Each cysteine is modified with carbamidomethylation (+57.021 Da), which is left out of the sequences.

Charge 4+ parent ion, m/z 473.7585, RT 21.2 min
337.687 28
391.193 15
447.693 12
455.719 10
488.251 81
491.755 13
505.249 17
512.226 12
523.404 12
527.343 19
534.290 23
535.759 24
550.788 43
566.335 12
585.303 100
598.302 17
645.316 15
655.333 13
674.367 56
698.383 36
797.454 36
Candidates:
1. GKPVTTLTCHVLPPESR (90%)
Formula: C82H138N24O25S
Calculated mass: 1890.9986 Da
Precursor error: +3.3 ppm
Backbone bonds with an ion: 6 of 16
Neutral mass: 1891.005 Da
Order taken from the database: G1-L7, T8-H10, E15-R17
Interpreted peaks: 391.193 is y3 | 488.251 is y4 | 585.303 is y5 | 698.383 is y6 | 797.454 is y7 | 598.302 is y10^2 | 566.335 is b6-H2O

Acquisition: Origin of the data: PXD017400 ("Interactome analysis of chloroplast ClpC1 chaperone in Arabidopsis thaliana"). The sample was prepared from Arabidopsis thaliana. Experimental condition: material: rosette leaf, StrepTactin affinity eluate. The peptides come from proteins digested with trypsin. Run on Q Exactive.